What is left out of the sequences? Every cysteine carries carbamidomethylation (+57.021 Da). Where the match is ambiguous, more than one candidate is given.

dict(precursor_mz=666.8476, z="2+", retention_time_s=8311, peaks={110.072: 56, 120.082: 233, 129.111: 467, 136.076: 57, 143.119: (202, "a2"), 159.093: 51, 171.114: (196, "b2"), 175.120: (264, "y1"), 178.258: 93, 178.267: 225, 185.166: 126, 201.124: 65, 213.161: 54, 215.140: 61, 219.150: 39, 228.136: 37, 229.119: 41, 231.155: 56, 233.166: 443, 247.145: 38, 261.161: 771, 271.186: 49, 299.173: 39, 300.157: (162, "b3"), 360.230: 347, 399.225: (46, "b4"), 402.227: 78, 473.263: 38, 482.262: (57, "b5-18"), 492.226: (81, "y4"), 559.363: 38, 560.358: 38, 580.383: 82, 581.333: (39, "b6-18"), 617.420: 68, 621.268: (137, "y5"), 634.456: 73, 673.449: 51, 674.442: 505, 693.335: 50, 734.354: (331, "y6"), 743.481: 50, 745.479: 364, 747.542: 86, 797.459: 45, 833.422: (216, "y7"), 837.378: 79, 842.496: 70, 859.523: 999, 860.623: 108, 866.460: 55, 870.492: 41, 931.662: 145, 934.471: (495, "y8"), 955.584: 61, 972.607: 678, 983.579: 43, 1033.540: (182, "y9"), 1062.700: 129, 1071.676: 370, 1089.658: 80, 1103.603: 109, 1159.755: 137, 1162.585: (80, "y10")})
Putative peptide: GLEVTVIEMADR, 99%
Modified residues: none
Monoisotopic mass: 1331.6755 Da
Error: +3.9 ppm
Intensity explained: 24%
Bond coverage: 8 of 11

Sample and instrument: Species sampled: Rhizobium etli CFN 42. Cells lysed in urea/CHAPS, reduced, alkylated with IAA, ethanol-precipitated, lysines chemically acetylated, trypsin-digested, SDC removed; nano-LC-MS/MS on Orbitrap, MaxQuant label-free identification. Sample details: strain: CFN42; material: bacteroids from root nodules; setting: symbiosis with Phaseolus vulgaris; time: 18 days post-inoculation. Enzyme used for proteolysis: trypsin. These are HCD spectra acquired on LTQ.